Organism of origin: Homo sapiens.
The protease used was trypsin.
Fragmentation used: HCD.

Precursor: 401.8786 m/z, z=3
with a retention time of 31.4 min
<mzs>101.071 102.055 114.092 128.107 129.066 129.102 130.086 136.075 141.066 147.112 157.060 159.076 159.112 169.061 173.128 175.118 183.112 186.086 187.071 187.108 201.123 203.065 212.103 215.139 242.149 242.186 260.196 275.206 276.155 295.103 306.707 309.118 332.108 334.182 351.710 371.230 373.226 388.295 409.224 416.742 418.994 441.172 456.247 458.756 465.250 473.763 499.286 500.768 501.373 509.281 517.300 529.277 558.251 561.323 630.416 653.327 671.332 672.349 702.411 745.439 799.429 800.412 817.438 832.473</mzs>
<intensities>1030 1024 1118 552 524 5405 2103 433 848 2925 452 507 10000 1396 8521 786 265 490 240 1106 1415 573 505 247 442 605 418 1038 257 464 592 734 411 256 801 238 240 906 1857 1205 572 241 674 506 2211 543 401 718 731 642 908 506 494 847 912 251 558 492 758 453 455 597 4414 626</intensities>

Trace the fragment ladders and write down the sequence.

At charge 3+, a precursor m/z of 401.8786 gives a neutral mass of 1202.614 Da.

The y ladder begins at 19.018 (water plus a proton) and is read from the C-terminus:
y1 147.112: +128.094 = K
y2 275.206: +128.094 = K
y3 388.295: +113.089 = L/I
y4 501.373: +113.078 = L/I
y5 630.416: +129.043 = E
y6 745.439: +115.023 = D
y7 832.473: +87.034 = S
Delta (MH+ - last y): 371.15 = unidentified residues

Reading, N- to C-terminus: [371.15 Da]SDELLKK (unresolved stretches are given as masses). Each L may be isoleucine.

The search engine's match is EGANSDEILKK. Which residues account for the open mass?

Gap 371.15 -> EGAN (371.144)
Calculated mass 1202.614 Da; observed 1202.614 Da.

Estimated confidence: confident, 99%
Matched peaks:
147.11  y1
275.21  y2
388.30  y3
501.37  y4
630.42  y5
745.44  y6
373.23  y6²⁺
832.47  y7
416.74  y7²⁺
473.76  y8²⁺
509.28  y9²⁺
187.07  b2
129.10  y1-H2O
130.09  y1-NH3
306.71  y5-H2O²⁺
465.25  y8-NH3²⁺
500.77  y9-NH3²⁺
529.28  y10-NH3²⁺
169.06  b2-H2O
441.17  b5-H2O
102.06  a1
159.08  a2
332.11  internal SDE